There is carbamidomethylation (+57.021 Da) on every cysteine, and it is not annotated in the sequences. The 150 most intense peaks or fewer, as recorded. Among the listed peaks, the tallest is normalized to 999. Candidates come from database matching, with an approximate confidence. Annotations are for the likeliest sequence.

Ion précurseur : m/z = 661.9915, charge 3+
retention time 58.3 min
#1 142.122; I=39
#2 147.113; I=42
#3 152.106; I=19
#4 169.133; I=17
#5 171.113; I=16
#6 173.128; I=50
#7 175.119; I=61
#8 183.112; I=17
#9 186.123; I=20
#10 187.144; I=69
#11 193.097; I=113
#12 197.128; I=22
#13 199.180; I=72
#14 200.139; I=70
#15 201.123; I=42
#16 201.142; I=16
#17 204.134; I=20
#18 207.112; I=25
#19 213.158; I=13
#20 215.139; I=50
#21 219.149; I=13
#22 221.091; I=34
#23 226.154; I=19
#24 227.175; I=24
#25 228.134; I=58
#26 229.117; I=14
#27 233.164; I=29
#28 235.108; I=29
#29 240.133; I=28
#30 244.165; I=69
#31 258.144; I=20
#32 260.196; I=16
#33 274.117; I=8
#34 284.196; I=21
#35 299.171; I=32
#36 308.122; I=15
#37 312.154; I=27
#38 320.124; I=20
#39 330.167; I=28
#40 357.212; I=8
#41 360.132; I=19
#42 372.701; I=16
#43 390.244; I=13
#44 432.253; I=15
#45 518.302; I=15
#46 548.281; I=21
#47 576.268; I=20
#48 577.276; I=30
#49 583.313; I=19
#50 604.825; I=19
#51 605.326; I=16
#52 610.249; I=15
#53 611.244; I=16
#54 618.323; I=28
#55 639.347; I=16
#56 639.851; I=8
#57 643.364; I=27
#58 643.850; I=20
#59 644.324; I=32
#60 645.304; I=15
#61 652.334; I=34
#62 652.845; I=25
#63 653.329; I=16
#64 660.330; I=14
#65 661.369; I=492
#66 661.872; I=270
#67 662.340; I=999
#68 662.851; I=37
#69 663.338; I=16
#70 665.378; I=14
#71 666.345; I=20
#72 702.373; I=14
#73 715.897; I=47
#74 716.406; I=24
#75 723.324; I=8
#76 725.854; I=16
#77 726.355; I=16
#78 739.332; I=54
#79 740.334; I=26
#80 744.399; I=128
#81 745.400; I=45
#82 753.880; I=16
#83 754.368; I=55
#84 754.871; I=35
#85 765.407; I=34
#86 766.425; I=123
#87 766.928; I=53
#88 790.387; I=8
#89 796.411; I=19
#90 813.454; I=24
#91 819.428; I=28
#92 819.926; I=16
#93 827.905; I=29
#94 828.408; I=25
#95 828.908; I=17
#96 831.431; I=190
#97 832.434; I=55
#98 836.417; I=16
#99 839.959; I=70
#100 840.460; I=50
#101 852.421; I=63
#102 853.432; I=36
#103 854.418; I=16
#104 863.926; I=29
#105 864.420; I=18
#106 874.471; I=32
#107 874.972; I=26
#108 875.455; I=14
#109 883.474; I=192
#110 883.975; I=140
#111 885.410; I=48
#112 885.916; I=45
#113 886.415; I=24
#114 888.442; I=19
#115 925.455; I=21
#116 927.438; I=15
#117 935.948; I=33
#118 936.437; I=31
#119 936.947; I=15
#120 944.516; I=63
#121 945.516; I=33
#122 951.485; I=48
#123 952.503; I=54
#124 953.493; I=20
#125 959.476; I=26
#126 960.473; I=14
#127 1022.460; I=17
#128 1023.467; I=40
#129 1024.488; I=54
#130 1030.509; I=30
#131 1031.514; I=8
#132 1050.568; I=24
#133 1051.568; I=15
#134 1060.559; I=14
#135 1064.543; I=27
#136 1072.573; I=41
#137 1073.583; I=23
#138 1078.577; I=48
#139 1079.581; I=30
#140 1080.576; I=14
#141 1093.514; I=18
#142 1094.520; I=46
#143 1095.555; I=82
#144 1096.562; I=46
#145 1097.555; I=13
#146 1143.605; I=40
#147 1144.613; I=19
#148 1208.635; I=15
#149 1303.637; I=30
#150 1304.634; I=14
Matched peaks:
y7	831.431
y6	744.399
a2	187.144
y8	944.516
y1	175.119
y13^2+	754.368
y7 isotope	832.434
b2	215.139
y15^2+	885.410
y6 isotope	745.400
y15^2+ isotope	885.916
y9	1072.573
y10	1143.605
y13^2+ isotope	754.871
y11^2+	652.334
y16^2+	935.948
y8 isotope	945.516
y11	1303.637
y14^2+	827.905
b3	330.167
b3-H2O	312.154
y14^2+ isotope	828.408
y15^2+ 2nd isotope	886.415
y9 isotope	1073.583
b2-H2O	197.128
internal DFG	320.124
y10 isotope	1144.613
internal CAQ	360.132
y14^2+ 2nd isotope	828.908
y12^2+ isotope	726.355
y12^2+	725.854
y6^2+	372.701
y4	518.302
y16-NH3^2+	927.438
y11 isotope	1304.634
y3	390.244
Possible identities:
1. LTDFGFCAQISPEQSKR | secure
Mods: only the fixed ones | Chemical formula: C86H134N24O28S | Backbone bonds with an ion: 14 of 16 | Neutral mass: 1982.953 Da

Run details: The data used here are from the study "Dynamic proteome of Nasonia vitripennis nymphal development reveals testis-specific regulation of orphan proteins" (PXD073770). The sample was taken from Nasonia vitripennis. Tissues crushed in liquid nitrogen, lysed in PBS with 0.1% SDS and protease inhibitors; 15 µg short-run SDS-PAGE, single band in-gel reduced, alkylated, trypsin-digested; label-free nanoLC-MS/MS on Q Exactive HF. The digesting enzyme was trypsin. Measurements were performed with Q Exactive HF as the instrument.